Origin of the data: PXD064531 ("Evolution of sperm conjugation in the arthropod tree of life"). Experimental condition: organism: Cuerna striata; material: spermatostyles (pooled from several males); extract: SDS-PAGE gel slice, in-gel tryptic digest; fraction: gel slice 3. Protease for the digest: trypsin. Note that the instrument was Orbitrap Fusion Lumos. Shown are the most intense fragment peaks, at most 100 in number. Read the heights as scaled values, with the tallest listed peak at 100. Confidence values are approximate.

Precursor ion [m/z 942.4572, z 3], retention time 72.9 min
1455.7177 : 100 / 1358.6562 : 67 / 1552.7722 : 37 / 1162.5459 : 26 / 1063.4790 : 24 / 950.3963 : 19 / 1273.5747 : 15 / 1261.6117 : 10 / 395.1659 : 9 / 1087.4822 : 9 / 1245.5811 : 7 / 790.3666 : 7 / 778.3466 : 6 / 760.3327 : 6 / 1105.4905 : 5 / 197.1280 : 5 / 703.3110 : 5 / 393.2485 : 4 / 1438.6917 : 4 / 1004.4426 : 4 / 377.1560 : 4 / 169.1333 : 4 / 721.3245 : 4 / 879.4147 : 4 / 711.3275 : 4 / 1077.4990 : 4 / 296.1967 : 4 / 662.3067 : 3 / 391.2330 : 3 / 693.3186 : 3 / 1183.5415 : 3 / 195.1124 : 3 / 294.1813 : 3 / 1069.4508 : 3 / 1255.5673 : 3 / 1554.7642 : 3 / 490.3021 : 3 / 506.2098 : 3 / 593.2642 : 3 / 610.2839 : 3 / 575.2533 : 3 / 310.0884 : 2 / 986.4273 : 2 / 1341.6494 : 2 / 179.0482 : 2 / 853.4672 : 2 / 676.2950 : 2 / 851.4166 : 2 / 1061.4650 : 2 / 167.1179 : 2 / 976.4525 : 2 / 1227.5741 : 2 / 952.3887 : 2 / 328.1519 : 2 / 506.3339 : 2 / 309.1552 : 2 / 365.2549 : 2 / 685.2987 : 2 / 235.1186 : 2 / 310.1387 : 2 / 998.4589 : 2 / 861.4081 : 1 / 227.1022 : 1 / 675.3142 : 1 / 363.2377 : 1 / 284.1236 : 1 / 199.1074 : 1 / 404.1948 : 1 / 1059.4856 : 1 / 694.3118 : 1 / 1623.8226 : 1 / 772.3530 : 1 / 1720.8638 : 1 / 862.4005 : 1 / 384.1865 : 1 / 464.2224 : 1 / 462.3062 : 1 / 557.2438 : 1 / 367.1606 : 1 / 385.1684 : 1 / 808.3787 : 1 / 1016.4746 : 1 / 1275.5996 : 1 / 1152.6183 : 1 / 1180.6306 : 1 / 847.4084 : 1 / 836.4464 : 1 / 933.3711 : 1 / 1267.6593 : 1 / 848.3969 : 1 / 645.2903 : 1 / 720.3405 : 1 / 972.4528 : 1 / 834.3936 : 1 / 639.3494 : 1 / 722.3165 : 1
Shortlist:
#1 EQHPTQGPETPAPPPVVIC[Carbamidomethyl]QRPVMC[Carbamidomethyl] (99%)
Explained intensity: 86% | Source protein: Uncharacterized protein (g.15511, A0A1B6GPT9) | Observed mass: 2824.350 Da | Order not fixed by the main ion series: E1-H3, P4-T5, P8-E9, P22-V23
What each peak is:
| m/z | ion |
|---|---|
| 1455.7177 | y12 |
| 1358.6562 | y11 |
| 1552.7722 | y13 |
| 1162.5459 | y9 |
| 1063.4790 | y8 |
| 950.3963 | y7 |
| 1273.5747 | b12 |
| 1261.6117 | y10 |
| 395.1659 | b3 |
| 1087.4822 | b10-H2O |
| 1245.5811 | a12 |
| 790.3666 | y6 |
| 778.3466 | b7 |
| 760.3327 | b7-H2O |
| 1105.4905 | b10 |
| 197.1280 | internal-PV |
| 703.3110 | b6-H2O |
| 393.2485 | internal-PPVV |
| 1438.6917 | y12-NH3 |
| 1004.4426 | b9 |
| 377.1560 | b3-H2O |
| 169.1333 | internal-PV-CO |
| 721.3245 | b6 |
| 296.1967 | internal-PVV |
| 662.3067 | y5 |
| 391.2330 | internal-PPPV |
| 195.1124 | internal-PP |
| 294.1813 | internal-PPV |
| 1255.5673 | b12-H2O |
| 490.3021 | internal-PPPVV |
| 506.2098 | y4 |
| 593.2642 | b5 |
| 610.2839 | internal-PTQGPE |
| 575.2533 | b5-H2O |
| 310.0884 | y2 |
| 986.4273 | b9-H2O |
| 1341.6494 | y11-NH3 |
| 179.0482 | y1 |
| 167.1179 | internal-PP-CO |
| 328.1519 | internal-PET |
| 506.3339 | internal-PPVVI |
| 235.1186 | internal-HP |
| 310.1387 | internal-PET-H2O |
| 227.1022 | internal-PE |
| 284.1236 | internal-GPE |
| 199.1074 | internal-PT |
| 1623.8226 | y14 |
| 1720.8638 | y15 |
| 384.1865 | internal-PTQG |
| 464.2224 | internal-QHPT |
| 385.1684 | internal-GPET |
| 933.3711 | y7-NH3 |
| 645.2903 | y5-NH3 |